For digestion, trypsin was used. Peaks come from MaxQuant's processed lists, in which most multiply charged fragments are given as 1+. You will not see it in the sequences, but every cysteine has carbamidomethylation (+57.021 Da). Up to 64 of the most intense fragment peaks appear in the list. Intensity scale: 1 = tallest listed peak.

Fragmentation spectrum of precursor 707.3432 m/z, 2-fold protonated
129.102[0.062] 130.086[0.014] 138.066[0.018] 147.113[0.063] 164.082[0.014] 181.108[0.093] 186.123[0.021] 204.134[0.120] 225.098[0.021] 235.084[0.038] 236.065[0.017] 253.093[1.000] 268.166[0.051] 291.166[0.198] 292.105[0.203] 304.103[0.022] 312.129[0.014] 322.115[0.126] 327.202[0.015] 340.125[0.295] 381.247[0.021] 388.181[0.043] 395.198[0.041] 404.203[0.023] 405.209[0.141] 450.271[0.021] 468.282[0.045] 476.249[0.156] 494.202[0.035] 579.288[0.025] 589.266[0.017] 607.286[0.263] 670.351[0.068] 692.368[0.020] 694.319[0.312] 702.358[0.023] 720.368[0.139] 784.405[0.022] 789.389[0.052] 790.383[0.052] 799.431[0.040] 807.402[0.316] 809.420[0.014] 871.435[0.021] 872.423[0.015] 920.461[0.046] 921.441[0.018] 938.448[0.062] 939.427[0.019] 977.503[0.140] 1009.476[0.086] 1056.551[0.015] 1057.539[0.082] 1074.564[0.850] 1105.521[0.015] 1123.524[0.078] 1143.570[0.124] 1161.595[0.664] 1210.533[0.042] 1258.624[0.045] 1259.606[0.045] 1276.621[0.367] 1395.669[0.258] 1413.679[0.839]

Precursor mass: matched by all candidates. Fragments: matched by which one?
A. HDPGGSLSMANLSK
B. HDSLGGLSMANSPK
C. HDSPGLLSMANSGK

Option: C; peptide: HDSPGLLSMANSGK.

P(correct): 99%
Ions assigned: 129.102 [y1-H2O] | 130.086 [y1-NH3] | 147.113 [y1] | 186.123 [y2-H2O] | 204.134 [y2] | 225.098 [a2] | 235.084 [b2-H2O] | 253.093 [b2] | 268.166 [int PGL] | 291.166 [y3] | 312.129 [a3] | 322.115 [b3-H2O] | 340.125 [b3] | 381.247 [int PGLL] | 388.181 [y4-NH3] | 395.198 [b8-H2O++] | 404.203 [b8++] | 405.209 [y4] | 468.282 [int PGLLS] | 476.249 [y5] | 494.202 [b5] | 579.288 [a6] | 607.286 [b6] | 692.368 [a7] | 694.319 [y7] | 702.358 [b7-H2O] | 720.368 [b7] | 789.389 [b8-H2O] | 790.383 [y8-NH3] | 807.402 [b8] | 938.448 [b9] | 977.503 [y10] | 1009.476 [b10] | 1056.551 [y11-H2O] | 1057.539 [y11-NH3] | 1074.564 [y11] | 1105.521 [b11-H2O] | 1123.524 [b11] | 1161.595 [y12] | 1259.606 [y13-NH3] | 1276.621 [y13] | 1413.679 [precursor]